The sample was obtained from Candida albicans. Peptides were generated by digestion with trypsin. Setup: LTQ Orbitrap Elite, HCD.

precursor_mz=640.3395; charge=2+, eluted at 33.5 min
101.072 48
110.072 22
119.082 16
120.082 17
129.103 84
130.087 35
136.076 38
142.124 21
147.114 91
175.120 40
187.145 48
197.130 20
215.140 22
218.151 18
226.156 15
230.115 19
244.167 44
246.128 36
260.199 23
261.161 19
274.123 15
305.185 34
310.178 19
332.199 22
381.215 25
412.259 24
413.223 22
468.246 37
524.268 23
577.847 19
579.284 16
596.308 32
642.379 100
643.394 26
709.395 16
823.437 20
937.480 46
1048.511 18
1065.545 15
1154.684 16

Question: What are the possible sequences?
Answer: {"LTQNNIQYSAK": 0.99}

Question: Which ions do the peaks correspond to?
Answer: y1 147.114, y1-H2O 129.103, Q immonium 101.072, a2 187.145, y8 937.480, Y immonium 136.076, y4 468.246, y1-NH3 130.087, y3 305.185, y5 596.308, y9-H2O++ 524.268, b2 215.140, y7 823.437, b2-H2O 197.130, internal TQ 230.115, y2 218.151, y9-NH3 1048.511, y5-NH3 579.284, y6 709.395, y9 1065.545

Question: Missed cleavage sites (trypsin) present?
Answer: None.